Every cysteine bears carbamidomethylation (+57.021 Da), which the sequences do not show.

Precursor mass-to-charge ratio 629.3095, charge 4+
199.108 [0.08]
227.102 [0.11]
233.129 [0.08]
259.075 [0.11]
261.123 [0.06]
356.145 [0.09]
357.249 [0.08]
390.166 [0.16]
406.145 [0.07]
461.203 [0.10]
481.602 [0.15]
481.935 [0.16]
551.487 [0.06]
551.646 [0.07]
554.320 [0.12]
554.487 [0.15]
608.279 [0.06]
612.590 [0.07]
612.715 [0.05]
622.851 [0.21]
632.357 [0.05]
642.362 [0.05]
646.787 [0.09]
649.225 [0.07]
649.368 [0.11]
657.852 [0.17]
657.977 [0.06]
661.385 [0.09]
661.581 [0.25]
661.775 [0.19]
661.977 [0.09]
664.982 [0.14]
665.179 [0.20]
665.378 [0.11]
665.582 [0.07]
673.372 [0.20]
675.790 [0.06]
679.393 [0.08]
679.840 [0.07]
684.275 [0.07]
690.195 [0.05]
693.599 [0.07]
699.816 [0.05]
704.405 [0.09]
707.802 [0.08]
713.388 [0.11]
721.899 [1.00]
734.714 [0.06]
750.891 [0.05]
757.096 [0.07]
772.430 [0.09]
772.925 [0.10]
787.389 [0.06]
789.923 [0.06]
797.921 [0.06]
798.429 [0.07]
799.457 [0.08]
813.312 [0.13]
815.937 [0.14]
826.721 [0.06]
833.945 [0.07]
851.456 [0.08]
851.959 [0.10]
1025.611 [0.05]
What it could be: {"EM(+15.99)FPYEASTPTGISASCRRPIK": 0.90}
Theoretical neutral mass: 2513.2043 Da
Mass error: +1.8 ppm
Share of listed intensity explained: 43%
Backbone bonds with an ion: 8 of 21
From protein: Lamina-associated polypeptide 2, isoforms beta/gamma (TMPO, P42167)
Taxon: Homo sapiens
Measured neutral mass: 2513.209 Da
Residues whose order the peaks leave open: E1-Y5, G12-R19, P20-K22
Fragment ions: 259.08 (b2-H2O); 357.25 (y3); 390.17 (internal PYE); 406.15 (b3-H2O); 461.20 (internal PYEA); 481.60 (y13^3); 481.94 (y13^3+i); 622.85 (y11^2); 673.37 (y12^2); 684.28 (b5); 713.39 (y13-NH3^2); 721.90 (y13^2); 772.43 (y14^2); 772.93 (y14^2+i); 813.31 (b6); 815.94 (y15^2); 851.46 (y16^2); 851.96 (y16^2+i)

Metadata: Sampled organism(s): Homo sapiens. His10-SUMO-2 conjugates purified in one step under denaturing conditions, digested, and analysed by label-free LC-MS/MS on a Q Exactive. Conditions of this sample: strain: U2OS; treatment: hydroxyurea; time: 24 h; extract: His10-SUMO-2 conjugate purification (denaturing). Enzyme: trypsin. Peptide fragmentation: HCD.